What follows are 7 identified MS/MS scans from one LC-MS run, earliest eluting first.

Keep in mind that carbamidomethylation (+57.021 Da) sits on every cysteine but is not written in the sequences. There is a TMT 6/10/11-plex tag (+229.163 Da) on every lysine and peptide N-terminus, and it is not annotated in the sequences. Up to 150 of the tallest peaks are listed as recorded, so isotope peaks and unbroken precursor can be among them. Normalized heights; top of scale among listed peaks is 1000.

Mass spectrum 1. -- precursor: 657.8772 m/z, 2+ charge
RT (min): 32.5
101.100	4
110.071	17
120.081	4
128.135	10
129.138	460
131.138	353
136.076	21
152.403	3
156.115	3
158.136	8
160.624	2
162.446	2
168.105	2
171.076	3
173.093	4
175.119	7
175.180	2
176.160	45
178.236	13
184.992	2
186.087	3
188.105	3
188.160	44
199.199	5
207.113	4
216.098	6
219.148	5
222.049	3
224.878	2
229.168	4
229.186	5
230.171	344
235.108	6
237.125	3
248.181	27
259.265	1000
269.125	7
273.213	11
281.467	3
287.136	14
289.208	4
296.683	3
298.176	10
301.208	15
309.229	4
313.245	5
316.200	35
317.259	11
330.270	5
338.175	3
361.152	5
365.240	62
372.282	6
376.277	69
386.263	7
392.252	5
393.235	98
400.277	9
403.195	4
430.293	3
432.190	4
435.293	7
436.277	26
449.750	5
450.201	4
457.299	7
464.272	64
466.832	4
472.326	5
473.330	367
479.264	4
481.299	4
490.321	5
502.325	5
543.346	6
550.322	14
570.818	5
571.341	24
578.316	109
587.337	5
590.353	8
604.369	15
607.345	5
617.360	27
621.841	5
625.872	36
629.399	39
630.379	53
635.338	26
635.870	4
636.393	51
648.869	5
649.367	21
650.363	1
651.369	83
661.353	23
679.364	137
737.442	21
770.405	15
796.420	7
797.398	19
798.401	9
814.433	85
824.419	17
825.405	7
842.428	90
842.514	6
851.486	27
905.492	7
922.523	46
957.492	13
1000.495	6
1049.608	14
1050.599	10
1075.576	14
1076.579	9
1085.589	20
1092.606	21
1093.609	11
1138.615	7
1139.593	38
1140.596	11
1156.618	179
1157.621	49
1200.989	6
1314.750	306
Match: YANTYPK, 0.99
Error: +1.0 ppm; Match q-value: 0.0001; Species: Bacillus subtilis; Neutral mass: 1313.740 Da
Matched peaks:
128.14,reporter ion
129.14,reporter ion
131.14,reporter ion
136.08,imm. Y
230.17,intact tag
269.13,int. ANT-H2O
287.14,int. ANT
365.24,a1
376.28,y1
393.24,b1
436.28,a2
450.20,int. ANTY
464.27,b2
473.33,y2
550.32,a3
578.32,b3
636.39,y3
648.87,p-H2O++
649.37,p-NH3++
651.37,a4
661.35,b4-H2O
679.36,b4
737.44,y4
814.43,a5
824.42,b5-H2O
825.41,b5-NH3
842.43,b5
851.49,y5
905.49,y6-NH3
922.52,y6
1314.75,p

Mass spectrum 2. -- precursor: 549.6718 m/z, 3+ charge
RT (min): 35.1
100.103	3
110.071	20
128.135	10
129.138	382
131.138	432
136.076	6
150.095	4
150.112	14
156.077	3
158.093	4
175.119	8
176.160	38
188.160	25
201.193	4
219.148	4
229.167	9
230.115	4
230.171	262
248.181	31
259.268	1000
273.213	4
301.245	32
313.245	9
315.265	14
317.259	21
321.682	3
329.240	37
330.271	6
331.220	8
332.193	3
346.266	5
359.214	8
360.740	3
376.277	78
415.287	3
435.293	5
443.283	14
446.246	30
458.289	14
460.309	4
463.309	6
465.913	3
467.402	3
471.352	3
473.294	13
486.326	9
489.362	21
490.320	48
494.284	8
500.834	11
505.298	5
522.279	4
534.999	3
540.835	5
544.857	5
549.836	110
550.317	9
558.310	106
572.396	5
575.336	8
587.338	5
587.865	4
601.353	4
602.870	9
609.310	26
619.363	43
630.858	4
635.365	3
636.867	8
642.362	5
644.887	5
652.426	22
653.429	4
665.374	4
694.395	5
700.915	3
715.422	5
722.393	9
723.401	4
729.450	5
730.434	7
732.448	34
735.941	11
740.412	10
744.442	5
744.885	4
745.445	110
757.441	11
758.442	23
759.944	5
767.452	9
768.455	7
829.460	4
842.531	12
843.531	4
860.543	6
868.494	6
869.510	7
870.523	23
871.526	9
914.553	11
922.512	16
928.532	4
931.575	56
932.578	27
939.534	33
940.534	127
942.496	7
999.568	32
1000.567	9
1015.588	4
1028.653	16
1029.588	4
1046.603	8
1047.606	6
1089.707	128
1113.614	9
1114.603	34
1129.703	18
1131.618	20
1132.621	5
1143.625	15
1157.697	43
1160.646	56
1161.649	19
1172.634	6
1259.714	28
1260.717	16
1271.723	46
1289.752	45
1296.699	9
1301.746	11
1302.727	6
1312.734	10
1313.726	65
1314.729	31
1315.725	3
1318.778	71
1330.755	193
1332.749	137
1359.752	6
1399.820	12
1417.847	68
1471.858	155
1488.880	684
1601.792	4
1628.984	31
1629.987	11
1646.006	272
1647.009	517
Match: VNDKLENK, 0.90
Error: -2.2 ppm; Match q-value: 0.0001; Species: Bacillus subtilis; Neutral mass: 1645.994 Da
Matched peaks:
128.14,reporter ion
129.14,reporter ion
131.14,reporter ion
230.17,intact tag
301.25,a1
329.24,b1
376.28,y1
415.29,a2
443.28,b2
458.29,b4++
473.29,y2-NH3
490.32,y2
558.31,b3
601.35,y3-H2O
602.87,y6++
619.36,y3
715.42,y4-NH3
732.45,y4
1028.65,b5
1089.71,y5
1129.70,a6
1157.70,b6
1301.75,y7-NH3
1318.78,y7
1647.01,p

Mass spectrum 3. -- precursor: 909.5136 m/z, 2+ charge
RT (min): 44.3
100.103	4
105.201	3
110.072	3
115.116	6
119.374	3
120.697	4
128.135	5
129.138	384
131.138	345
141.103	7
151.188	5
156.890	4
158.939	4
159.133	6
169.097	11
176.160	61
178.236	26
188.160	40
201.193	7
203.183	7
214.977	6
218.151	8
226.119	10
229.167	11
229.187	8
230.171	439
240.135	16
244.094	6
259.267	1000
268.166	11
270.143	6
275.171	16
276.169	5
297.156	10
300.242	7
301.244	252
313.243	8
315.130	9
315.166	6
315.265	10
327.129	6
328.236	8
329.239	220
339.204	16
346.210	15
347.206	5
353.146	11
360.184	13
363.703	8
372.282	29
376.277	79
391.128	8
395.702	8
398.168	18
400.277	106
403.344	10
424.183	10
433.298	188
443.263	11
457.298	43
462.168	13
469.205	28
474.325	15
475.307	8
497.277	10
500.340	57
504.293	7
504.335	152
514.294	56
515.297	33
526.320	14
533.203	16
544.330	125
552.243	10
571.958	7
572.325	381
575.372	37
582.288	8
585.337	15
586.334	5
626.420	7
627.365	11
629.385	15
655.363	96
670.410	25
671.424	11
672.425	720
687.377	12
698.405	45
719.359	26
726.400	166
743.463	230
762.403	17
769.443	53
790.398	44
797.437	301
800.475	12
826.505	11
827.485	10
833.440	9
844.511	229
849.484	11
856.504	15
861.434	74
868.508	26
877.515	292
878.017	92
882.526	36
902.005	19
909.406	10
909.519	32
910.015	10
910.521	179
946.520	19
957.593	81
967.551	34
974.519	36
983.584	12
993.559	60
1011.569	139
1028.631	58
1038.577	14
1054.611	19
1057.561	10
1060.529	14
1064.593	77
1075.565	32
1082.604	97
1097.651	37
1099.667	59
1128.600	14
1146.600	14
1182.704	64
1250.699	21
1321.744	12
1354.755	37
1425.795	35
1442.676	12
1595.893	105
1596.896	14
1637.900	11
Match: VAGDM(+15.99)AAITAPAAGK, 0.99
Error: +0.2 ppm; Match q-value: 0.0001; Species: Bacillus subtilis; Neutral mass: 1817.013 Da
Matched peaks:
128.14,reporter ion
129.14,reporter ion
131.14,reporter ion
141.10,int. AP-CO
169.10,int. AP
230.17,intact tag
240.14,int. APA
244.09,int. AGD
270.14,int. TAP
297.16,int. PAAG
301.24,a1
329.24,b1
372.28,a2
376.28,y1
391.13,int. AGDM(+15.99)
400.28,b2
433.30,y2
457.30,b3
504.34,y3
544.33,a4
572.33,b4
575.37,y4
655.36,b5-CH4SO
672.43,y5
719.36,b5
726.40,b6-CH4SO
743.46,y6
762.40,a6
790.40,b6
797.44,b7-CH4SO
826.51,y7-H2O
827.49,y7-NH3
833.44,a7
844.51,y7
861.43,b7
877.52,p-CH4SO++
878.02,p-CH4SO++ iso1
909.52,p++
910.02,p++ iso1
910.52,b8-CH4SO
946.52,a8
957.59,y8
974.52,b8
1011.57,b9-CH4SO
1028.63,y9
1057.56,b9-H2O
1075.57,b9
1082.60,b10-CH4SO
1099.67,y10
1128.60,b10-H2O
1146.60,b10
1182.70,y11-CH4SO
1250.70,b12-CH4SO
1354.76,y13-CH4SO
1425.80,y14-CH4SO

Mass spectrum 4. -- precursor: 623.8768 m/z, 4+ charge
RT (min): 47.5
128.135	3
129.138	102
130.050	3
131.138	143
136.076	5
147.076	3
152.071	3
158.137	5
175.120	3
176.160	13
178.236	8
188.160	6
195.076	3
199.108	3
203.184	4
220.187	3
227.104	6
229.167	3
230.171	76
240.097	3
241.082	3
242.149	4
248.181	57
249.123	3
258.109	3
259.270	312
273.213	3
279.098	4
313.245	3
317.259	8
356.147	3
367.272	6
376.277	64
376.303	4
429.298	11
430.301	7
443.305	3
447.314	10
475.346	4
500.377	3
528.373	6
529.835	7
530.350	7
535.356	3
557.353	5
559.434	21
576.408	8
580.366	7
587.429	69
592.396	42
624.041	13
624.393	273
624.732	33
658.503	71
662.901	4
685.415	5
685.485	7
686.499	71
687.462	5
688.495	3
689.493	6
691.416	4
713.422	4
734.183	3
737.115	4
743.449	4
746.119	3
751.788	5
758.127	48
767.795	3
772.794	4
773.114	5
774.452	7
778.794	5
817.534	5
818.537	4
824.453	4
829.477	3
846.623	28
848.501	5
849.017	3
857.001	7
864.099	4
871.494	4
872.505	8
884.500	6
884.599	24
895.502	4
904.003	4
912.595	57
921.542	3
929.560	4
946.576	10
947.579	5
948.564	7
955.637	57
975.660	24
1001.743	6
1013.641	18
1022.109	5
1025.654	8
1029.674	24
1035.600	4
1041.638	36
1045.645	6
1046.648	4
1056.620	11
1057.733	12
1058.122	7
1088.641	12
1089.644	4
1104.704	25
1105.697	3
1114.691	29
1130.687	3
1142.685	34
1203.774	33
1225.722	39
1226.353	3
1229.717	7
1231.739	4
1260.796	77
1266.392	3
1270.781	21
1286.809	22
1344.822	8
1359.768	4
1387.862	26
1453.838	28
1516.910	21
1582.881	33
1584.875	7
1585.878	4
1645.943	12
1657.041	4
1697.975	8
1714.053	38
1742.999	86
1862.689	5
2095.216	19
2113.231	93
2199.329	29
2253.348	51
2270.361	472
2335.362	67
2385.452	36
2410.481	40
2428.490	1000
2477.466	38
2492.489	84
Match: KVPEETM(+15.99)VEELKK, 0.90
Error: +1.5 ppm; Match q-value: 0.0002; Species: Bacillus subtilis; Neutral mass: 2491.478 Da
Matched peaks:
128.14,reporter ion
129.14,reporter ion
131.14,reporter ion
230.17,intact tag
367.27,y2++
376.28,y1
559.43,a1
587.43,b1
658.50,a2
686.50,b2
846.62,y3
884.60,a4
904.00,y11++
912.60,b4
975.66,y4
1013.64,a5
1041.64,b5
1104.70,y5
1114.69,a6
1142.69,b6
1203.77,y6
1225.72,b7-CH4SO
1286.81,y7-CH4SO
1387.86,y8-CH4SO
1453.84,b9-CH4SO
1516.91,y9-CH4SO
1582.88,b10-CH4SO
1645.94,y10-CH4SO
1743.00,y11-CH4SO
2492.49,p

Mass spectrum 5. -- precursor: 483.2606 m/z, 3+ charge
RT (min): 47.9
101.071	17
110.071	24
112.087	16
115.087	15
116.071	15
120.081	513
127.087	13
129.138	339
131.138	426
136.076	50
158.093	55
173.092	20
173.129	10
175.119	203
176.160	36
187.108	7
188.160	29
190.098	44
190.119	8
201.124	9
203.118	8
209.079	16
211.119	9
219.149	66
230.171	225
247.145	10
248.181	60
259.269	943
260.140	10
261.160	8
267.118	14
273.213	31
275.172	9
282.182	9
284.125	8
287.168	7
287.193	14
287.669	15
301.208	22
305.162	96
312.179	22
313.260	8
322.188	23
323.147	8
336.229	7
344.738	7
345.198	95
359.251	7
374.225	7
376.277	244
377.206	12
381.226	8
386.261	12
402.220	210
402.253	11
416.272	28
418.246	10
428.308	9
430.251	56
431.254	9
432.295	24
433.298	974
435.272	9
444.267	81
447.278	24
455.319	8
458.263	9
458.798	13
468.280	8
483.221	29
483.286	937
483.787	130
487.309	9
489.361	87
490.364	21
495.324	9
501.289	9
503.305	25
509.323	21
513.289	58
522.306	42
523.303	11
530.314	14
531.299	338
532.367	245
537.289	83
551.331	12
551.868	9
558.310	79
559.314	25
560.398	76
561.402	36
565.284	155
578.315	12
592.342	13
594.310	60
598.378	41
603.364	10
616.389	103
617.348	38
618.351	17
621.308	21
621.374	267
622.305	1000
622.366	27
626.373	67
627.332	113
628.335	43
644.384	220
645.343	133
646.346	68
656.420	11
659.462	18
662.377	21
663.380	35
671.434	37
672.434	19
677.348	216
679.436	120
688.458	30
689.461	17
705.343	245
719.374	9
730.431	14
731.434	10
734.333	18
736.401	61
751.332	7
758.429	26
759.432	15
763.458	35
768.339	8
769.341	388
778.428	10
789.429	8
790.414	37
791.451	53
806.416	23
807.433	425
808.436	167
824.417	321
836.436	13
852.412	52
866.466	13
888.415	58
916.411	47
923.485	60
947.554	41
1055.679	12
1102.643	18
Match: GDYGM(+15.99)FVGK, 0.99
Error: +1.2 ppm; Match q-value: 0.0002; Species: Bacillus subtilis; Neutral mass: 1446.760 Da
Matched peaks:
120.08,imm. F
129.14,reporter ion
131.14,reporter ion
136.08,imm. Y
230.17,intact tag
287.19,b1
359.25,y1-NH3
374.23,a2
376.28,y1
402.22,b2
416.27,y2-NH3
433.30,y2
532.37,y3
537.29,a3
565.28,b3
594.31,a4
622.31,b4
679.44,y4
705.34,b5-CH4SO
751.33,b5-H2O
769.34,b5
852.41,b6-CH4SO
866.47,y6-NH3
888.42,a6
916.41,b6

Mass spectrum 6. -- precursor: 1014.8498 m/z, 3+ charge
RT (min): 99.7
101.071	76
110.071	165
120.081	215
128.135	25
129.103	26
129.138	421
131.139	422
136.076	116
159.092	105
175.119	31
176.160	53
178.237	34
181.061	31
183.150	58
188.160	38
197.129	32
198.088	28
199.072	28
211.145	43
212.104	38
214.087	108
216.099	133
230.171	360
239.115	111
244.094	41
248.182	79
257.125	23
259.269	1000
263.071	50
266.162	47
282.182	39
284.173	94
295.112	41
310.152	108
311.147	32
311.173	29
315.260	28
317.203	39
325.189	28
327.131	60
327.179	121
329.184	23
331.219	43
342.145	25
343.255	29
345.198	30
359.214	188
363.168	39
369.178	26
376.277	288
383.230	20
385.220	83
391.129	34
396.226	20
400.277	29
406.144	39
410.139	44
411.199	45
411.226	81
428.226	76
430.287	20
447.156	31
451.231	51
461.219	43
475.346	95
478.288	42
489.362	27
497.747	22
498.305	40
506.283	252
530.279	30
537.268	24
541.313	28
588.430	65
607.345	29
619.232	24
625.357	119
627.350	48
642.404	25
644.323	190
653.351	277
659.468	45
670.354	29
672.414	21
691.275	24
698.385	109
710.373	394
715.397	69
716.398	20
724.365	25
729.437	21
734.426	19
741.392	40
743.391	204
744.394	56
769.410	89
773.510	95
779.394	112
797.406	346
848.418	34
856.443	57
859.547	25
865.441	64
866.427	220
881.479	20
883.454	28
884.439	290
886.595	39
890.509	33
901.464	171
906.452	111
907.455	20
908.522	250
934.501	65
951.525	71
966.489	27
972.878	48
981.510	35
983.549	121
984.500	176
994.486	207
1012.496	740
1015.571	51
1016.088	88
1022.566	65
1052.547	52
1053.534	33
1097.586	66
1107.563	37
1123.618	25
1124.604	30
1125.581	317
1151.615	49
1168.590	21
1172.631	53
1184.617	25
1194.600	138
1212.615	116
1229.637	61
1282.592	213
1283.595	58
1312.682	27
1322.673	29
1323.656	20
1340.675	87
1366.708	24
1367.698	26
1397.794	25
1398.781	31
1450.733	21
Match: DGQNVYFNDIWPSM(+15.99)DEINALVK, 0.99
Error: +2.2 ppm; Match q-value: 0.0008; Species: Bacillus subtilis; Neutral mass: 3041.528 Da
Matched peaks:
101.07,imm. Q
120.08,imm. F
128.14,reporter ion
129.14,reporter ion
131.14,reporter ion
136.08,imm. Y
159.09,imm. W
230.17,intact tag
317.20,a1
345.20,b1
376.28,y1
475.35,y2
530.28,b3
588.43,y3
644.32,b4
659.47,y4
715.40,a5
716.40,a5 iso1
743.39,b5
744.39,b5 iso1
773.51,y5
886.60,y6
906.45,b6
907.46,b6 iso1
1282.59,b9
1283.60,b9 iso1
1340.68,y21-H2O++
1397.79,y11-CH4SO

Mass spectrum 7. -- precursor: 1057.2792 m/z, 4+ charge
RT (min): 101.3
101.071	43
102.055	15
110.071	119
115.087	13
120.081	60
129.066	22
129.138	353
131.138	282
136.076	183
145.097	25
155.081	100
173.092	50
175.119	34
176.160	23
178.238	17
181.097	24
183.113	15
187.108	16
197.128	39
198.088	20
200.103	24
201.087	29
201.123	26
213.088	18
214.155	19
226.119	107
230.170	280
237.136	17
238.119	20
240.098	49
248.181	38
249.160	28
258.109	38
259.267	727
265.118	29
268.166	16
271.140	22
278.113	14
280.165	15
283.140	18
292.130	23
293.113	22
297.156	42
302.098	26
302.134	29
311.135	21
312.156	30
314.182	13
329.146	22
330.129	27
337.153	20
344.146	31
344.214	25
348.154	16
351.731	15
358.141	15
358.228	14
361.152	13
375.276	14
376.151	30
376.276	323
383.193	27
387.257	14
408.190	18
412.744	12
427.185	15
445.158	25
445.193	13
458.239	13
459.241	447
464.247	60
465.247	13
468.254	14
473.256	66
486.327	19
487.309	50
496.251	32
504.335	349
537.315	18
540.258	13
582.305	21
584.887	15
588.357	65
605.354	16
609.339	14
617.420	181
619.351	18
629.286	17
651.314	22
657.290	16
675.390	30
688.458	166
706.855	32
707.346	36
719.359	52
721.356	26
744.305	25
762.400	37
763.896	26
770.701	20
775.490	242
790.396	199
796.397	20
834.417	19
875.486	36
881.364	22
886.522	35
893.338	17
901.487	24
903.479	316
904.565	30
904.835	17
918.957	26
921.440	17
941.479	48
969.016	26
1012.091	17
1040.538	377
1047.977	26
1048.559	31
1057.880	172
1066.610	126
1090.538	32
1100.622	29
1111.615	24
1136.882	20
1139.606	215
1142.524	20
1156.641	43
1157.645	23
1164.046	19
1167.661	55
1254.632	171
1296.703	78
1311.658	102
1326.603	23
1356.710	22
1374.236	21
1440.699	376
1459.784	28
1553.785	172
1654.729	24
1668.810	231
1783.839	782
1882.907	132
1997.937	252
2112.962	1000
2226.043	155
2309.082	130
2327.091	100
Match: NDPYALHVNGEIDDVDDITAEQLYETYQSAIQK, 0.99
Error: +3.1 ppm; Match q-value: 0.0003; Species: Bacillus subtilis; Neutral mass: 4225.088 Da
Matched peaks:
101.07,imm. Q
102.06,imm. E
110.07,imm. H
129.14,reporter ion
131.14,reporter ion
136.08,imm. Y
230.17,intact tag
271.14,int. VNG
302.13,int. TAE
311.14,int. AEQ-H2O
329.15,int. AEQ
330.13,int. DDV
344.15,int. IDD
344.21,b1
376.15,int. DPY
376.28,y1
445.16,int. DDVD
445.19,int. DDIT
459.24,b2
486.33,y2-H2O
487.31,y2-NH3
504.34,y2
582.31,int. PYALH
617.42,y3
688.46,y4
719.36,b4
762.40,a5
775.49,y5
790.40,b5
834.42,b13++
875.49,a6
886.52,y6-NH3
903.48,b6
1040.54,b7
1047.98,b17-NH3++
1066.61,y7
1111.62,a8
1139.61,b8
1167.66,y8
1296.70,y9
2309.08,b19-NH3

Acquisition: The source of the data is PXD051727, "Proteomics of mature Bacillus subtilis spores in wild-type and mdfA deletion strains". Source species: Bacillus subtilis PY79. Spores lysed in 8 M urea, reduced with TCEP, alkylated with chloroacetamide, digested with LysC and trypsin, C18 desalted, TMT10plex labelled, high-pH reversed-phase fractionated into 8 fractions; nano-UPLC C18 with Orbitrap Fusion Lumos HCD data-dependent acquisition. Experimental condition: strain: PY79; material: mature spores; extract: high pH reversed-phase peptide fraction; fraction: 4. For digestion, trypsin was used.